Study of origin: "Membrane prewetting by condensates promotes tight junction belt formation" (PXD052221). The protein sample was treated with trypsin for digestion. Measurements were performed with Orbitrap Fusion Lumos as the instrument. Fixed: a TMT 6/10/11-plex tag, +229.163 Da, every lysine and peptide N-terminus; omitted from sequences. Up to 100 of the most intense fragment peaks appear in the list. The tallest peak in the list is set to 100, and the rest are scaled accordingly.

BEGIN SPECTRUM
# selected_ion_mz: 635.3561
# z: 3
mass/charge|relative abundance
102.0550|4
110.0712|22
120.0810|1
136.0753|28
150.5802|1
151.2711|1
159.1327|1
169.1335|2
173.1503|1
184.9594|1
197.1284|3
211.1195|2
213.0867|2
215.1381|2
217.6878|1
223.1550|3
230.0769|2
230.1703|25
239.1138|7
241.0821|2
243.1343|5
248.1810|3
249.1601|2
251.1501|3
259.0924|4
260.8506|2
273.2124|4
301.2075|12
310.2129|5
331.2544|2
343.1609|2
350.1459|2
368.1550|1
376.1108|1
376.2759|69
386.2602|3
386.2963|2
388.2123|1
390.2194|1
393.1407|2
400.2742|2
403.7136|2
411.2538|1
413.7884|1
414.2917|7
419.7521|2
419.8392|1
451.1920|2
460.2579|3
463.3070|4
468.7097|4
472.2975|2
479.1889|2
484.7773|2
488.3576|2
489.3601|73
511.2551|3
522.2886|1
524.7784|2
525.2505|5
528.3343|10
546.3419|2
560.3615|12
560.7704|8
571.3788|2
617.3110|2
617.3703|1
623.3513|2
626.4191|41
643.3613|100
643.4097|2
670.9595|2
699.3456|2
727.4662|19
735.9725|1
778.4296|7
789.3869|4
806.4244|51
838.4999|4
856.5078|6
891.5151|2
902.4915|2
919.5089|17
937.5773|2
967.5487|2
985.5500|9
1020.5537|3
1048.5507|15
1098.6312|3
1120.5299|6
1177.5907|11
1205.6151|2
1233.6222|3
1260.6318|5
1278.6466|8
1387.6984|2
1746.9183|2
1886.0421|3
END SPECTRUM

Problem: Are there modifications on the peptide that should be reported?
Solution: No reportable modification.

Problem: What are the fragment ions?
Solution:
y1 +K 376.2759
y2 +L 489.3601
y3 +H 626.4191
y4 +T 727.4662
y5 +E 856.5078
y6 +E 985.5500
y7 +L 1098.6312
b1 +A 301.2075
b2 +L 414.2917
b3 +N 528.3343
b4 +D 643.3613
b5 +Y 806.4244
b6 +L 919.5089
b7 +E 1048.5507
b8 +E 1177.5907
b9 +T 1278.6466
y5-H2O 838.4999
y5-H2O++ 419.7521
y6-H2O 967.5487
b9-H2O 1260.6318
b10-H2O++ 699.3456
a1 273.2124
a2 386.2963
a5 778.4296
a6 891.5151
a7 1020.5537
int. TH-CO 211.1195
int. LE-CO 215.1381
int. HL-CO 223.1550
int. ND 230.0769
int. TH 239.1138
int. EE-H2O 241.0821
int. LE 243.1343
int. HL 251.1501
int. EE 259.0924
int. LND 343.1609
int. ETH-H2O 350.1459
int. ETH 368.1550
int. NDY 393.1407
imm. E 102.0550
imm. H 110.0712
imm. Y 136.0753
whole tag 230.1703

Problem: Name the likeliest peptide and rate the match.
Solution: ALNDYLEETHLK, probability 0.99

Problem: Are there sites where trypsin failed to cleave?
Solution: Zero.

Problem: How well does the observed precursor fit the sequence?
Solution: From the calculated m/z, 635.3558, an error of +0.4 ppm follows.

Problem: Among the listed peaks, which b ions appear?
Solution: b1, b2, b3, b4, b5, b6, b7, b8 and b9.

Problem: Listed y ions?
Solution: y1, y2, y3, y4, y5, y6 and y7.